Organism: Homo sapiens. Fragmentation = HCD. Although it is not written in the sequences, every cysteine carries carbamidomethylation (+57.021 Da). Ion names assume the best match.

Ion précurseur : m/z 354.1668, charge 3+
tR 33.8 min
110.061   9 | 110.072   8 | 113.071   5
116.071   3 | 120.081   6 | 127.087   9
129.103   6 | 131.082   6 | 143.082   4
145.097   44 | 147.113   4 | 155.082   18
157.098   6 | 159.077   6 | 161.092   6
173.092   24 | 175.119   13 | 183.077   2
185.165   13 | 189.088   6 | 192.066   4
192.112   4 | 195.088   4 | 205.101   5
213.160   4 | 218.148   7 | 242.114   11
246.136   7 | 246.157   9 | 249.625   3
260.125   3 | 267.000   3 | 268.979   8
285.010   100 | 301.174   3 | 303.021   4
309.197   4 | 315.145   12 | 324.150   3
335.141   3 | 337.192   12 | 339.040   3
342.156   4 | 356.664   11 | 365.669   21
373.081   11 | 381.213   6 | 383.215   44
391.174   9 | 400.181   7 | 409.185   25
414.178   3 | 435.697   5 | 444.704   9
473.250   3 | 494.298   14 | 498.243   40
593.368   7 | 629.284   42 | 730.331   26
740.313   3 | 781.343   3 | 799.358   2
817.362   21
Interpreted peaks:
175.119  y1
246.157  y2
383.215  y3
192.112  y3 2+
498.243  y4
249.625  y4 2+
629.284  y5
315.145  y5 2+
730.331  y6
365.669  y6 2+
817.362  y7
409.185  y7 2+
444.704  y8 2+
173.092  b2
356.664  y6-H2O 2+
799.358  y7-H2O
400.181  y7-H2O 2+
435.697  y8-H2O 2+
155.082  b2-H2O
145.097  a2
131.082  internal-AS-CO
159.077  internal-AS
161.092  internal-ST-CO
189.088  internal-ST
242.114  internal-TAS-H2O
260.125  internal-TAS
110.072  immonium H
Peptide: ATASTMDHAR 99%
Mass error: +1.7 ppm; Explained intensity: 58%; Cleavages seen: 8 of 9; Taxon: Homo sapiens; Observed mass: 1059.479 Da; Order taken from the database: A1-T2